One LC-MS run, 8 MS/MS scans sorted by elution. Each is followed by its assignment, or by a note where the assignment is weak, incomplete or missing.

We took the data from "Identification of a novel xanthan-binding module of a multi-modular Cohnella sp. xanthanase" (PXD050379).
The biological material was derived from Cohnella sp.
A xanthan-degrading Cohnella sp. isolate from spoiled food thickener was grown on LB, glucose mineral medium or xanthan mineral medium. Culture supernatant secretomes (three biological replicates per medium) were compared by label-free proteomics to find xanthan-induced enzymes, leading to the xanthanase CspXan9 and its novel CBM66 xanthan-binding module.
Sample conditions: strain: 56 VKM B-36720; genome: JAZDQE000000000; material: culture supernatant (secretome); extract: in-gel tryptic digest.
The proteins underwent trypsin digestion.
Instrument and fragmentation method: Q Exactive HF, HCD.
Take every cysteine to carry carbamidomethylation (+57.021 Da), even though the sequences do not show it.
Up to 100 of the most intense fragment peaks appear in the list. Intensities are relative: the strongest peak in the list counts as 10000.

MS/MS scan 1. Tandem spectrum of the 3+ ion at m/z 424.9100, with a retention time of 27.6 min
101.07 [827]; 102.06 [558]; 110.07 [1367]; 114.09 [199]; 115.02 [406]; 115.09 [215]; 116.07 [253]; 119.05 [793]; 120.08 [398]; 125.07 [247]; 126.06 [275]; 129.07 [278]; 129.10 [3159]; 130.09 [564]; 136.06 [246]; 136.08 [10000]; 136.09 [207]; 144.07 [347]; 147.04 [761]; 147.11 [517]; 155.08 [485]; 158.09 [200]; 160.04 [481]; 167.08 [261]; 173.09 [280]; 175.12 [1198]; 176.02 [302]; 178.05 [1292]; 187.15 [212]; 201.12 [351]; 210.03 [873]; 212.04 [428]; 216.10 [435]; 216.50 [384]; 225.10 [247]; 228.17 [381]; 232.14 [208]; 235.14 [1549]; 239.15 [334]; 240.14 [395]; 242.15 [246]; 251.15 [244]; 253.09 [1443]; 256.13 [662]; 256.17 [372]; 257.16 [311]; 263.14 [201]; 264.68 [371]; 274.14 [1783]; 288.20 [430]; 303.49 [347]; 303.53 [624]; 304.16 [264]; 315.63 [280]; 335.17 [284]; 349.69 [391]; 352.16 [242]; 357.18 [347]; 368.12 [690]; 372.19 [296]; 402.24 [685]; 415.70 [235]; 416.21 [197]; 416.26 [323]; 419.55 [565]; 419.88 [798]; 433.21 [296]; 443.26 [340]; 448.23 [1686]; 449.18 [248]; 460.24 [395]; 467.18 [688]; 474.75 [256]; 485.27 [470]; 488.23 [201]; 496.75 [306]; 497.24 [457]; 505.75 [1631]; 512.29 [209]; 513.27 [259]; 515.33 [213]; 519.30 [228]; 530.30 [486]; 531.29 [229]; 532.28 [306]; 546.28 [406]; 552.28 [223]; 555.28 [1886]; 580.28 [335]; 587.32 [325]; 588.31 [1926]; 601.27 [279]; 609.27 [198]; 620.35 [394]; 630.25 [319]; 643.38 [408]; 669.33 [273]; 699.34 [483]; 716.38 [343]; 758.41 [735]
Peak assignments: 175.12 = y1; 288.20 = y2; 416.26 = y3; 531.29 = y4; 588.31 = y5; 716.38 = y6; 228.17 = b2; 443.26 = b4; 158.09 = y1-NH3; 699.34 = y6-NH3; 349.69 = y6-H2O²⁺; 101.07 = imm Q
Possible sequences:
* VKSQIQGDQLR selected as M+1: 0.90
Calculated monoisotopic mass: 1270.6993 Da
Intensity explained: 11%
Bond coverage: 8 of 10
Precursor neutral mass: 1271.708 Da (M+1 peak)

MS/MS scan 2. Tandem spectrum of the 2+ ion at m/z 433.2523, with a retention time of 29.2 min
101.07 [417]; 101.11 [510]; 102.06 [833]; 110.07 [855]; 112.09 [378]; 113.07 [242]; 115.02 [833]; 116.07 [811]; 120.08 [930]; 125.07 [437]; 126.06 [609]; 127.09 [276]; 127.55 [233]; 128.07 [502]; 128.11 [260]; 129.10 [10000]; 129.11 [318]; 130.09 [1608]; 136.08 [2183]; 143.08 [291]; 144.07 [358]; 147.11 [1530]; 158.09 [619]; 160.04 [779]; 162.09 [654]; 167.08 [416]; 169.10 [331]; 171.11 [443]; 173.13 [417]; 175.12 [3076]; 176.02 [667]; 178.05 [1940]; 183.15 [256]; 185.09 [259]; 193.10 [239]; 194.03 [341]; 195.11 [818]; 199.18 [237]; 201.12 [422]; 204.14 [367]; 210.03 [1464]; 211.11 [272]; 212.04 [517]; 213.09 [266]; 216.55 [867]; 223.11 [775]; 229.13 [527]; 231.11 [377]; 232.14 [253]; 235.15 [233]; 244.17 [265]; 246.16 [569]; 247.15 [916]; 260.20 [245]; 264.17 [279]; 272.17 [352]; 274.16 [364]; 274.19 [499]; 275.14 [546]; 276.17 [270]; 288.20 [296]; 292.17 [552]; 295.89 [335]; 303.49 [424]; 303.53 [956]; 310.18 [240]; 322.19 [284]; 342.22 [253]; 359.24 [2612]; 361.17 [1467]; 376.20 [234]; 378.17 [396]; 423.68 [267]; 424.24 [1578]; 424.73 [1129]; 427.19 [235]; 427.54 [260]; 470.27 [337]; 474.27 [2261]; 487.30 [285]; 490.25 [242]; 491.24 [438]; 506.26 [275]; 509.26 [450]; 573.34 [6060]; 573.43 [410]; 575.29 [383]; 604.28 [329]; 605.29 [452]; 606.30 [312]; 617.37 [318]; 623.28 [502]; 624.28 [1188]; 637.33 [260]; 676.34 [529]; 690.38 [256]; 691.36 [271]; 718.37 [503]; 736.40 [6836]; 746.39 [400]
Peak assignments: 175.12 = y1; 246.16 = y2; 359.24 = y3; 474.27 = y4; 573.34 = y5; 736.40 = y6; 292.17 = b2; 506.26 = b4; 310.18 = b5²⁺; 690.38 = b6; 158.09 = y1-NH3; 229.13 = y2-NH3; 342.22 = y3-NH3; 274.16 = b2-H2O; 275.14 = b2-NH3; 101.11 = a1; 264.17 = a2; 424.24 = prec-NH3²⁺; 378.17 = YVD internal; 112.09 = imm R-NH3; 129.11 = imm R; 136.08 = imm Y
Possible sequences:
* KYVDIAR selected as M+1: 0.99
Calculated monoisotopic mass: 863.4865 Da
Intensity explained: 38%
Bond coverage: 6 of 6
Precursor neutral mass: 864.490 Da (M+1 peak)

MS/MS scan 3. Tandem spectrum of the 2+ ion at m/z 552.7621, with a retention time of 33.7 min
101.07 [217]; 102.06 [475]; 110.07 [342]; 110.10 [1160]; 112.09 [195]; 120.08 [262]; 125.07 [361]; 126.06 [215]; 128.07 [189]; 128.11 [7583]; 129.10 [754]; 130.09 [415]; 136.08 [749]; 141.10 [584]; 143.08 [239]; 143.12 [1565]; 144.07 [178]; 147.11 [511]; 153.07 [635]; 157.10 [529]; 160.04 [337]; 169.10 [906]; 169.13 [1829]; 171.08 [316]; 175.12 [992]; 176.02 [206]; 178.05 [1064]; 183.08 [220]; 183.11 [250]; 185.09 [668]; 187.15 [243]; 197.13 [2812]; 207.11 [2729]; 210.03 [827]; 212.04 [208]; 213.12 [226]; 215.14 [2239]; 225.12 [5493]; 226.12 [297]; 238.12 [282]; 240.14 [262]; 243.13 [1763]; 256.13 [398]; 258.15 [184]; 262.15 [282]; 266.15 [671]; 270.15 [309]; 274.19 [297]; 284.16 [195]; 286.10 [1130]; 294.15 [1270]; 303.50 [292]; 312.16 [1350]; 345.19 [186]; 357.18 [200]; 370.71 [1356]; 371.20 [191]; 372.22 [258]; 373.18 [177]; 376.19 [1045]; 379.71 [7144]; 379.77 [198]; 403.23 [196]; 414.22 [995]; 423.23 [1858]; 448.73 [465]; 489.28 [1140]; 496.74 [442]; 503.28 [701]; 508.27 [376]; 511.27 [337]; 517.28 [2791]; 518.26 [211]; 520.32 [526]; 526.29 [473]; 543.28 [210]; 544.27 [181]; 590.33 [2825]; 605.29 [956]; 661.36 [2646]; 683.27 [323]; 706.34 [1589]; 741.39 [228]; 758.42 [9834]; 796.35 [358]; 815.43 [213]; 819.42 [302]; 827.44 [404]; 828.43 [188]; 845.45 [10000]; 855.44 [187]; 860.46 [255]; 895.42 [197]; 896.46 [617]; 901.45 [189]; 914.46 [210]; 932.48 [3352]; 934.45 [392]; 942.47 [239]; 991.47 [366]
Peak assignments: 175.12 = y1; 274.19 = y2; 403.23 = y3; 518.26 = y4; 605.29 = y5; 706.34 = y6; 819.42 = y7; 934.45 = y8; 991.47 = y9; 171.08 = b2; 286.10 = b3; 294.15 = y5-H2O²⁺; 153.07 = b2-H2O; 143.08 = a2; 102.06 = imm E; 112.09 = imm R-NH3
Possible sequences:
* (ac)-AGDLTSDEVR: 0.40
Precursor neutral mass: 1103.510 Da

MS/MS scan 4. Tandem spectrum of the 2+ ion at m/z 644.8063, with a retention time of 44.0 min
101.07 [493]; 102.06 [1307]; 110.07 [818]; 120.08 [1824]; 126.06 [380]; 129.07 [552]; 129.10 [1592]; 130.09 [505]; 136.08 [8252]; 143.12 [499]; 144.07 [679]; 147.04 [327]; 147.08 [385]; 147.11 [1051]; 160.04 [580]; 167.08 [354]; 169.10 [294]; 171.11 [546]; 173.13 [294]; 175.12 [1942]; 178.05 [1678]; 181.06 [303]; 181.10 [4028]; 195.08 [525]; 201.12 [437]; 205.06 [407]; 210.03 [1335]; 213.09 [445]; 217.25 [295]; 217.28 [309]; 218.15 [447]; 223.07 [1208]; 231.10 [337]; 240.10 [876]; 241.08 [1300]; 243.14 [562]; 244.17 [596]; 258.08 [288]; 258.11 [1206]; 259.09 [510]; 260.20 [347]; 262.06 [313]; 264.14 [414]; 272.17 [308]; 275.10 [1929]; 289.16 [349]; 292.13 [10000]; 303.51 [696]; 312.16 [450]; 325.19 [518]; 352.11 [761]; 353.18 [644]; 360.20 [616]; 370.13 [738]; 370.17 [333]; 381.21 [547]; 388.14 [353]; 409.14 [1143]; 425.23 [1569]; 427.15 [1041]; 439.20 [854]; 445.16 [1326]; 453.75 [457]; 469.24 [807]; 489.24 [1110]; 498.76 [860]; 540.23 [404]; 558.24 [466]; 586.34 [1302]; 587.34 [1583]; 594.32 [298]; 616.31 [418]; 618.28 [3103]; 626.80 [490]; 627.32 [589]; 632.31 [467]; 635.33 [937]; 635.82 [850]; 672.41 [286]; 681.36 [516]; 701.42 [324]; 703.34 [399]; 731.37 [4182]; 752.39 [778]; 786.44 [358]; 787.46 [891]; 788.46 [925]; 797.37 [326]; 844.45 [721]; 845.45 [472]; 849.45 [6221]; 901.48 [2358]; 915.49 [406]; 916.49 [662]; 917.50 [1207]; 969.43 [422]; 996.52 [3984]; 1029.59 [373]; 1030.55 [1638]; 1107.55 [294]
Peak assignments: 175.12 = y1; 289.16 = y2; 360.20 = y3; 489.24 = y4; 618.28 = y5; 731.37 = y6; 844.45 = y7; 901.48 = y8; 259.09 = b2; 388.14 = b3; 445.16 = b4; 558.24 = b5; 241.08 = b2-H2O; 370.13 = b3-H2O; 427.15 = b4-H2O; 540.23 = b5-H2O; 144.07 = a1; 231.10 = a2; 102.06 = imm E
Possible sequences:
* (ac)-ESEGLLEEANR: 0.65
Precursor neutral mass: 1287.598 Da

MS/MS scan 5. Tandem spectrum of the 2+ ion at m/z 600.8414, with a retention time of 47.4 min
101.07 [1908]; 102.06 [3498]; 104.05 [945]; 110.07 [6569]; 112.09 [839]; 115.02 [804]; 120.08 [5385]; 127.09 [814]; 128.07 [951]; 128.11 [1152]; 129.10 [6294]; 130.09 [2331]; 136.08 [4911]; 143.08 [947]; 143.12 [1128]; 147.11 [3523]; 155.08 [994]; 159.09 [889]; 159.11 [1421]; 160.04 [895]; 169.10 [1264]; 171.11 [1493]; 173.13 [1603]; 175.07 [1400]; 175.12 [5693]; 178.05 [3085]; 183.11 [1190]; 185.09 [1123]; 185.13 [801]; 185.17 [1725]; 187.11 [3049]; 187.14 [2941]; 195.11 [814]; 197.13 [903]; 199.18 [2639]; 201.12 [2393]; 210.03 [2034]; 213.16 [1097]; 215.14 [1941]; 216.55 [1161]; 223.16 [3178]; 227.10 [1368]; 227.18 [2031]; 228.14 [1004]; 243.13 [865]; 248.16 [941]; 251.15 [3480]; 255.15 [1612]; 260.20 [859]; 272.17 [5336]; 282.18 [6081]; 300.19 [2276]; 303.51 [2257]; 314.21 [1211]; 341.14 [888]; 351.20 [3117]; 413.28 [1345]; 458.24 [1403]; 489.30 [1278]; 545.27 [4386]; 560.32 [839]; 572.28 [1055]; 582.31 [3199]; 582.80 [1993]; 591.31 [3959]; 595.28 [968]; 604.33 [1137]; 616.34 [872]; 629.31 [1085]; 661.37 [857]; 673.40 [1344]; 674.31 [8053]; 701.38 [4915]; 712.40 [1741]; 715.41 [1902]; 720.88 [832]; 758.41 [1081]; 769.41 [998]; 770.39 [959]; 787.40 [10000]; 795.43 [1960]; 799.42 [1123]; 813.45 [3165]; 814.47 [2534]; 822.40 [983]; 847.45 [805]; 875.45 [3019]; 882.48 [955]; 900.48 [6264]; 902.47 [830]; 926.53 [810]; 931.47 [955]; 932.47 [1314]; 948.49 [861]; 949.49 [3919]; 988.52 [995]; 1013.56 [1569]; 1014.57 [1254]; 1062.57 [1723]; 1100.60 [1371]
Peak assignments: 175.12 = y1; 272.17 = y2; 458.24 = y4; 545.27 = y5; 674.31 = y6; 787.40 = y7; 900.48 = y8; 1013.56 = y9; 1100.60 = y10; 187.11 = b2; 300.19 = b3; 413.28 = b4; 255.15 = y2-NH3; 882.48 = y8-H2O; 169.10 = b2-H2O; 282.18 = b3-H2O; 159.11 = a2; 314.21 = SIL internal; 102.06 = imm E; 112.09 = imm R-NH3
Possible sequences:
* VSILLESGEPR selected as M+1: 0.99
Calculated monoisotopic mass: 1198.6558 Da
Intensity explained: 32%
Bond coverage: 9 of 10
Precursor neutral mass: 1199.668 Da (M+1 peak)

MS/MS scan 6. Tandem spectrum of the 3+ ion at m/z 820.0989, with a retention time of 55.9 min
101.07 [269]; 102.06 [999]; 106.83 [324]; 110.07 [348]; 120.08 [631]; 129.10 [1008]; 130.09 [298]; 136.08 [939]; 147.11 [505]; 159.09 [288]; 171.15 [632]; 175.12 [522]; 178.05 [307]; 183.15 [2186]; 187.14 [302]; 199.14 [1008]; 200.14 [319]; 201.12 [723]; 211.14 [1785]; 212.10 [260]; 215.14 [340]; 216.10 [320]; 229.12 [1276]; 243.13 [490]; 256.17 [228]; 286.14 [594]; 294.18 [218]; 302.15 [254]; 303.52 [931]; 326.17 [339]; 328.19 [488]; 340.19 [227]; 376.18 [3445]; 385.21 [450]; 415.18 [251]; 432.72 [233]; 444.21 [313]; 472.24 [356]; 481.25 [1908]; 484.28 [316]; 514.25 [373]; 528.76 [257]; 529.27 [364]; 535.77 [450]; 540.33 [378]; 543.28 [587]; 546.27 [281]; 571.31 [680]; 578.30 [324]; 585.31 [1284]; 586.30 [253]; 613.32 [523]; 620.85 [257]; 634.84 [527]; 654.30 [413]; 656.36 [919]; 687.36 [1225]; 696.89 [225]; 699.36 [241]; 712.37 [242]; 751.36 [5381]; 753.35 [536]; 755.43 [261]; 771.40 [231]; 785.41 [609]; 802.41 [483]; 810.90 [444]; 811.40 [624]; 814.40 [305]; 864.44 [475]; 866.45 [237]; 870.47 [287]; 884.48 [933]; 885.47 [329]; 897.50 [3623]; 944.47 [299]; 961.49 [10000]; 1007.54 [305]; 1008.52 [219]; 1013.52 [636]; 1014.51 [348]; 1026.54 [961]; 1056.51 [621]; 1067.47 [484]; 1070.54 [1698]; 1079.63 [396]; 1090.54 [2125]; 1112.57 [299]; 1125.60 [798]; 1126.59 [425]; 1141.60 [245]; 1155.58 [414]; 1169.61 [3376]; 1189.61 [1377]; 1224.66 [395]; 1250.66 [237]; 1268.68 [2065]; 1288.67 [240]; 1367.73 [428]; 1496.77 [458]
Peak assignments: 175.12 = y1; 654.30 = y5; 751.36 = y6; 376.18 = y6²⁺; 864.44 = y7; 432.72 = y7²⁺; 961.49 = y8; 481.25 = y8²⁺; 1090.54 = y9; 1189.61 = y10; 1288.67 = y11; 1007.54 = y18²⁺; 200.14 = b2; 444.21 = b4; 543.28 = b5; 656.36 = b6; 785.41 = b7; 884.48 = b8; 1013.52 = b9; 1070.54 = b10; 535.77 = b10²⁺; 1169.61 = b11; 585.31 = b11²⁺; 1268.68 = b12; 634.84 = b12²⁺; 1367.73 = b13; 1496.77 = b14; 687.36 = y6-CH4SO; 897.50 = y8-CH4SO; 944.47 = y8-NH3; 1026.54 = y9-CH4SO; 586.30 = y10-H2O²⁺; 1250.66 = b12-H2O; 171.15 = VV-CO internal; 183.15 = PL-CO internal; 199.14 = VV internal; 201.12 = EV-CO internal; 211.14 = PL internal; 212.10 = PN internal; 215.14 = IE-CO internal; 229.12 = EV internal; 243.13 = IE internal; 256.17 = GVV internal; 286.14 = VEG internal; 326.17 = VEP internal; 328.19 = DVI internal; 385.21 = VEGV internal; 415.18 = EVEG internal; 472.24 = KEDV internal; 102.06 = imm E; 120.08 = imm F
Possible sequences:
* AKEDVIEVEGVVVEPLPNAM(ox)FR selected as M+1: 0.99
Calculated monoisotopic mass: 2456.2621 Da
Intensity explained: 76%
Bond coverage: 16 of 21
Precursor neutral mass: 2457.275 Da (M+1 peak)

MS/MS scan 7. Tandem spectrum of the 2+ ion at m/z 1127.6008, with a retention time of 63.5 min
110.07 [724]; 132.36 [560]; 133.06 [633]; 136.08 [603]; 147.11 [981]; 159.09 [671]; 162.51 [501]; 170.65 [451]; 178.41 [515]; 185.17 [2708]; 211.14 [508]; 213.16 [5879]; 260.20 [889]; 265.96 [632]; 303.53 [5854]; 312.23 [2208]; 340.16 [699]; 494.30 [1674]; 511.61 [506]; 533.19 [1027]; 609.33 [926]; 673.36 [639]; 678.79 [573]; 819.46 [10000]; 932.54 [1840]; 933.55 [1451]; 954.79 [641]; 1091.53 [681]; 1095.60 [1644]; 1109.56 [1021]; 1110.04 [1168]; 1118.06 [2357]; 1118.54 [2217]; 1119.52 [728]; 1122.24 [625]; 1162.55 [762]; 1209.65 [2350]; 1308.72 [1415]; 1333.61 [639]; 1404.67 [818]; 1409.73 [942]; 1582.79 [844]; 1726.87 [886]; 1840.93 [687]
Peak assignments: 147.11 = y1; 260.20 = y2; 494.30 = y4; 609.33 = y5; 819.46 = y7; 932.54 = y8; 1095.60 = y9; 1209.65 = y10; 1308.72 = y11; 213.16 = b2; 312.23 = b3; 185.17 = a2; 211.14 = LP internal; 673.36 = PLDSFL internal; 136.08 = imm Y
Possible sequences:
* VIVTDGSGDTVNYLPLDSFLK selected as M+1: 0.99
Calculated monoisotopic mass: 2252.1576 Da
Intensity explained: 53%
Bond coverage: 11 of 20
Precursor neutral mass: 2253.187 Da (M+1 peak)

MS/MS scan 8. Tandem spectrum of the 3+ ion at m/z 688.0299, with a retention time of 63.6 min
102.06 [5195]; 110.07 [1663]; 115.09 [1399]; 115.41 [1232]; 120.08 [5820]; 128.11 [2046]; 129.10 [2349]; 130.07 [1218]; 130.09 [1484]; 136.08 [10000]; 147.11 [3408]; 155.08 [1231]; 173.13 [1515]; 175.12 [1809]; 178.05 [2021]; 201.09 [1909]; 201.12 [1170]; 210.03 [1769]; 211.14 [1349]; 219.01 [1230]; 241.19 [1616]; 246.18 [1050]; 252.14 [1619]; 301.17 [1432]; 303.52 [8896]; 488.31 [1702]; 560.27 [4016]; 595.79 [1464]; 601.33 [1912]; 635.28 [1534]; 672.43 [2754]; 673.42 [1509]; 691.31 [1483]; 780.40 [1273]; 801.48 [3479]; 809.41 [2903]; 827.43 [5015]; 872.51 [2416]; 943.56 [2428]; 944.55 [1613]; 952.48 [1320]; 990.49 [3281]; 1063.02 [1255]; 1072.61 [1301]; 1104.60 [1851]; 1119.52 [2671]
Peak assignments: 147.11 = y1; 246.18 = y2; 488.31 = y4; 672.43 = y6; 801.48 = y7; 872.51 = y8; 943.56 = y9; 1072.61 = y10; 827.43 = b7; 990.49 = b8; 1119.52 = b9; 560.27 = b9²⁺; 595.79 = b10²⁺; 129.10 = y1-H2O; 130.09 = y1-NH3; 809.41 = b7-H2O; 128.11 = a1; 241.19 = a2; 201.09 = EA internal; 102.06 = imm E; 136.08 = imm Y
Possible sequences:
* (ac)-LIDRDATYEAAEAIELVK: 0.70
Precursor neutral mass: 2061.068 Da